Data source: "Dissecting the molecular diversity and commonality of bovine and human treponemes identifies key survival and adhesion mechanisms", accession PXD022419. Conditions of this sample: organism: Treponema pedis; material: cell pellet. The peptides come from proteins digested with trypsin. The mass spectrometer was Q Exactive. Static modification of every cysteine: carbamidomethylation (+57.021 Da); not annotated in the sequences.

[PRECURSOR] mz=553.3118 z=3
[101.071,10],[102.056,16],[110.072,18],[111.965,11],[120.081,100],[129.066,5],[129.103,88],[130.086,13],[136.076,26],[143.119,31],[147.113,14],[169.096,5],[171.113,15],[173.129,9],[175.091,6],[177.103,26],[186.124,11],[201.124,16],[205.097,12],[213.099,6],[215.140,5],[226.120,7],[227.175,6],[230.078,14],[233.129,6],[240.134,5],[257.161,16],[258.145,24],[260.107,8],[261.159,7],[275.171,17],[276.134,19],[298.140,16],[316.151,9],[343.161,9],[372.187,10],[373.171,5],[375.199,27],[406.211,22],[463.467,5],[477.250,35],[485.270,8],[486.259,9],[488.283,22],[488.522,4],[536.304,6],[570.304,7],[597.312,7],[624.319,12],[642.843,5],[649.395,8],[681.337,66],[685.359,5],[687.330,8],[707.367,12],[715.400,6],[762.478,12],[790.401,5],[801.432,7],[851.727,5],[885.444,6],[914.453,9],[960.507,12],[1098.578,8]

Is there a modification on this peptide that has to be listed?
No, there is none to report.

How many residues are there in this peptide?
17 residues.

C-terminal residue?
Lysine, K.

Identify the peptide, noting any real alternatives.
1) AVDSLVISSANIIGGNK (confidence 98%)

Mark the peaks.
129.103: y1-18; 130.086: y1-17; 143.119: a2; 147.113: y1; 171.113: b2; 258.145: a3; 261.159: y2; 373.171: b4; 375.199: y4; 486.259: b5; 488.283: y5; 715.400: y7; 960.507: y10

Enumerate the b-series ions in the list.
b2, b4 and b5.

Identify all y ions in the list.
y1, y2, y4, y5, y7 and y10.